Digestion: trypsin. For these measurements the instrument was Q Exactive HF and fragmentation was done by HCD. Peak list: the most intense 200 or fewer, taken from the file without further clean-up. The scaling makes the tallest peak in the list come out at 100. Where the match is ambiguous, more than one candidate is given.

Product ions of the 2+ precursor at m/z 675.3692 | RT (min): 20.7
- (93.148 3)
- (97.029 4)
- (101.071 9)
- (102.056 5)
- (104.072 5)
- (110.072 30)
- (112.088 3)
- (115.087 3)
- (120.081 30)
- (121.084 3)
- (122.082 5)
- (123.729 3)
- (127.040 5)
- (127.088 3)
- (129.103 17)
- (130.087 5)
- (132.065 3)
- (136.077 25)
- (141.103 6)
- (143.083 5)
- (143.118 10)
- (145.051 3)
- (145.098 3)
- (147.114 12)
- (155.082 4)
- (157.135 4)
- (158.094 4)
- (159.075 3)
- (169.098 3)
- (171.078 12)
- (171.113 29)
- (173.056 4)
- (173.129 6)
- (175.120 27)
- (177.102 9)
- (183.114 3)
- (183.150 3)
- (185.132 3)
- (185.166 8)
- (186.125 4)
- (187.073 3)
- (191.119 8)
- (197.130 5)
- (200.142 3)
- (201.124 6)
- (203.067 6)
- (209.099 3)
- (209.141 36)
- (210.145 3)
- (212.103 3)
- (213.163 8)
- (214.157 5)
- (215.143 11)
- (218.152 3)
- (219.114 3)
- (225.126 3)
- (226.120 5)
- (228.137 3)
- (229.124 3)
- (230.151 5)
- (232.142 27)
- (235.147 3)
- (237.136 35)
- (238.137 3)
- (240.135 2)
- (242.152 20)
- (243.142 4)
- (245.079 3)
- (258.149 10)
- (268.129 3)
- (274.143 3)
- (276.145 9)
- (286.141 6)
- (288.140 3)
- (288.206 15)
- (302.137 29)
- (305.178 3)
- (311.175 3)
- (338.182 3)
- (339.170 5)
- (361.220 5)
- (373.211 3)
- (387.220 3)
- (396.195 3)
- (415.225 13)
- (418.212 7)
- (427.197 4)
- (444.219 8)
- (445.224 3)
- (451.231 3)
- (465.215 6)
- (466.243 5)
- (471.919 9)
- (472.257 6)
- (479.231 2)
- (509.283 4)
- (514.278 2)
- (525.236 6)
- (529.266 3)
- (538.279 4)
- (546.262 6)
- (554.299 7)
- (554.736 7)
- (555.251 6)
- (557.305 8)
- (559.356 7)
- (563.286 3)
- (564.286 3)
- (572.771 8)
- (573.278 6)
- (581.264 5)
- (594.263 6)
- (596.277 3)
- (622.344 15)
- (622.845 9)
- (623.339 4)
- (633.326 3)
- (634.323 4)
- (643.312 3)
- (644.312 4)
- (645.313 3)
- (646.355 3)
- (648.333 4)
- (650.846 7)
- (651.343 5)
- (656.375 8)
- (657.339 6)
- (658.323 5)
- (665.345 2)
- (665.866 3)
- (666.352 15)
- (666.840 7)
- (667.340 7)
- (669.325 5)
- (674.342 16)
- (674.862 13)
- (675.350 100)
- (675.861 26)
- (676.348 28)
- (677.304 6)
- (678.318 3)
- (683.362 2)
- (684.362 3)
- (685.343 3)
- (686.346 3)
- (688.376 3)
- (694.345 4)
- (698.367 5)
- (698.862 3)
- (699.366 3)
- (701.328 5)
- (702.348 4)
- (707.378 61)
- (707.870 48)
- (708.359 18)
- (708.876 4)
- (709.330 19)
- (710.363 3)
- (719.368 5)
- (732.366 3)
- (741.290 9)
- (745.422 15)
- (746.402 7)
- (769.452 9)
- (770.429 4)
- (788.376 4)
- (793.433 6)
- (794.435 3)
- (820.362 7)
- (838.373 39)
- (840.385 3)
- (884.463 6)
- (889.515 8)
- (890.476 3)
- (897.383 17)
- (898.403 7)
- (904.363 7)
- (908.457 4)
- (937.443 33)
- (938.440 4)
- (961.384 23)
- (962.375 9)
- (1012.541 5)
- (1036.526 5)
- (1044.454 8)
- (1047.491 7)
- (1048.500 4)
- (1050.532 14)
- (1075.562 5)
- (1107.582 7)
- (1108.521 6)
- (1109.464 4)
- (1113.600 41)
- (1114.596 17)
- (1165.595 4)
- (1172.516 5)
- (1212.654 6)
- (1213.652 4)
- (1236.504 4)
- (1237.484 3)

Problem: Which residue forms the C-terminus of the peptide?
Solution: Arginine (R)

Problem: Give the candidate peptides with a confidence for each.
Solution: HVTQDIVLPDGR, 99%

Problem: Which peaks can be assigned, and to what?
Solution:
y10+ 1113.600
a2+ 209.141
b2+ 237.136
imm H 110.072
y2+ 232.142
y1+ 175.120
y10+ 13C 1114.596
precursor-H2O++ 666.352
y7+ 769.452
imm Q 101.071
y6+ 656.375
y4+ 444.219
y5+ 557.305
precursor-NH3++ 13C 667.340
precursor-NH3++ 666.840
b7+ 793.433
y11+ 1212.654
b5+ 581.264
y9+ 1012.541
b4+ 466.243
b6-NH3++ 339.170
b6+ 694.345
y1-NH3+ 158.094
y11+ 13C 1213.652
y4-NH3+ 427.197
imm R-NH3 112.088
b3+ 338.182
a2+ 13C 210.145
b7+ 13C 794.435
b2+ 13C 238.137
y4+ 13C 445.224
Likely interfering peptide: IGAFGYM[Oxidation]EC[Carbamidomethyl]SAK [z=2] - y1+ 147.114, b2+ 171.113, y2+ 218.152, b3+ 242.152, y4+ 465.215, y6+ 741.290, y7+ 904.363, y8+ 961.384, y11+ 1236.504